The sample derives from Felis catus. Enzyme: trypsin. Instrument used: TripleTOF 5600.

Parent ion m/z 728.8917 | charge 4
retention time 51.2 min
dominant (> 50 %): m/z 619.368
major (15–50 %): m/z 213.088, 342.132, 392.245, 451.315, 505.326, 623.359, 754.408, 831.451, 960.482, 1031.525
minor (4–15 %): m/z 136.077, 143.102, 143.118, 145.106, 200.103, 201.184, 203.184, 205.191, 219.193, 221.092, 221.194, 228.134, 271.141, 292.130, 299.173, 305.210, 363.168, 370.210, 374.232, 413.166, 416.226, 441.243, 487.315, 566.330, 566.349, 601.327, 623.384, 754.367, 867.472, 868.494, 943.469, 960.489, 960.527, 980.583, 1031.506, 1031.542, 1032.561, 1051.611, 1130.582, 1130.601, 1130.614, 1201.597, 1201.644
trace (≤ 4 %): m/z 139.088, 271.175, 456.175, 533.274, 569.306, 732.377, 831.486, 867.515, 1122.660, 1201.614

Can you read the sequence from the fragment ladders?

The precursor has m/z 728.8917 and charge 4+, which gives a neutral mass of 2911.538 Da.

y series from the C-terminal end, starting value H2O + H+ (19.018):
y1 451.315: +432.297 = K(+304.21)
y2 566.349: +115.034 = D
y3 623.359: +57.010 = G
y4 754.408: +131.049 = M
y6 980.583: +226.175 = possibly L/I + L/I
y7 1051.611: +71.028 = A
y8 1122.660: +71.049 = A
What is left from the last y ion to MH+: 1789.88 = residues not identified by this step

b series (read from the N-terminus; start 1.007, a proton):
b1 392.245: +391.238 = S with the terminal +304.21
b2 505.326: +113.081 = L/I
b3 619.368: +114.042 = N
b5 831.451: +212.083 = a gap that fits D + P (order open)
b6 960.489: +129.038 = E
b7 1031.525: +71.036 = A
b8 1130.601: +99.076 = V
b9 1201.644: +71.043 = A

The complement of y 1122.660 lies 589.25 from b 1201.644: residues not identified by this step

The steps fix (itraq8)-SLN<gap 212.083>EAVA<gap 589.25>AA<gap 226.175>MGDK(itraq8), where a mass stands for residues that they leave open. Leu and Ile weigh the same, so both are written L.

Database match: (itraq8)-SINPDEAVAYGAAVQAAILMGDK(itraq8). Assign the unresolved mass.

PD weighs 212.080, for the gap of 212.083.
YGAAVQ weighs 589.286, for the gap of 589.25.
IL weighs 226.168, for the gap of 226.175.
The peptide's calculated mass is 2911.557 Da.

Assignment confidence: 0.99
Marked peaks: 136.08: imm(Y); 200.10: internal QA; 213.09: internal PD; 221.09: internal YG; 228.13: internal IN; 271.14: internal QAA; 292.13: internal AYG; 299.17: internal AVQ; 305.21: intact tag; 342.13: internal PDE; 363.17: internal AYGA; 370.21: internal AAVQ; 392.25: b(1); 413.17: internal PDEA; 451.32: y(1); 456.18: internal NPDE; 487.32: b(2)-H2O; 505.33: b(2); 566.35: y(2); 619.37: b(3); 623.36: y(3); 754.41: y(4); 831.45: b(5); 943.47: b(6)-NH3; 960.49: b(6); 980.58: y(6); 1031.53: b(7); 1032.56: y(18)-H2O++; 1051.61: y(7); 1122.66: y(8); 1130.60: b(8); 1201.64: b(9)